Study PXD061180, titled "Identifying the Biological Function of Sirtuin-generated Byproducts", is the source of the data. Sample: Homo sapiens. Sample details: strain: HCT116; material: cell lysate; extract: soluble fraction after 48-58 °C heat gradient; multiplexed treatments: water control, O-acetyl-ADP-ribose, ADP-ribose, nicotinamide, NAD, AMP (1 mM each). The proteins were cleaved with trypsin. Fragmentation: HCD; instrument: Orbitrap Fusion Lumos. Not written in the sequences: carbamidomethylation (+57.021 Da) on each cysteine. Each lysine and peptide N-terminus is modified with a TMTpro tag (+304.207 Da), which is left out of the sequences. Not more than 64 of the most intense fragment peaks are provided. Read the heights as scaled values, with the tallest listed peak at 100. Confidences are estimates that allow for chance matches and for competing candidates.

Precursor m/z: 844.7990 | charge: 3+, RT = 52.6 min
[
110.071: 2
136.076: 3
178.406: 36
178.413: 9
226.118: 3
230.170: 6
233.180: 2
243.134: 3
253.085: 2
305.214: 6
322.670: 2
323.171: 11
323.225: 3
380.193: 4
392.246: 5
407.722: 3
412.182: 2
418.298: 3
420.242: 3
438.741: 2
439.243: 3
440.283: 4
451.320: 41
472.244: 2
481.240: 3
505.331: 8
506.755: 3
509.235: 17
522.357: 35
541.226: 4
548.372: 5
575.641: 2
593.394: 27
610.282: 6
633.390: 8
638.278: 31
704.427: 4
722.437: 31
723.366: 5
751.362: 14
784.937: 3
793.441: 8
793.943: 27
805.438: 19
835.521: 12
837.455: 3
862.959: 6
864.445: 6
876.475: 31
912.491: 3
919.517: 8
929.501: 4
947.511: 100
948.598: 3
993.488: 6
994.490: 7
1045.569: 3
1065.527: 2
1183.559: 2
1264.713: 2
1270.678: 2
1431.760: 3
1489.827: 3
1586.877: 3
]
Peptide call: SLQGDAAPPQGEELIEAAK
Conf.: 0.99
Molecular formula: C98[13C]14H184N24[15N]4O37; Precursor mass error: +0.9 ppm; Intensity explained: 67%; Backbone bonds with an ion: 12 of 18; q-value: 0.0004; From protein: Diacylglycerol kinase zeta (DGKZ, Q13574); Location: 781-799; Taxon: Homo sapiens; Neutral mass: 2531.375 Da; Residues whose order the peaks leave open: G4-D5, P8-E13
Labelled peaks: 451.320: y1, 522.357: y2, 593.394: y3, 722.437: y4, 835.521: y5, 948.598: y6, 793.441: y12²⁺, 392.246: b1, 505.331: b2, 633.390: b3, 805.438: b5, 876.475: b6, 947.511: b7, 704.427: y4-H2O, 929.501: b7-H2O, 919.517: a7, 226.118: internal PQ, 243.134: internal EL, 323.171: internal PPQ, 380.193: internal PPQG, 412.182: internal PQGE, 509.235: internal PPQGE, 541.226: internal PQGEE, 638.278: internal PPQGEE, 305.214: tag ion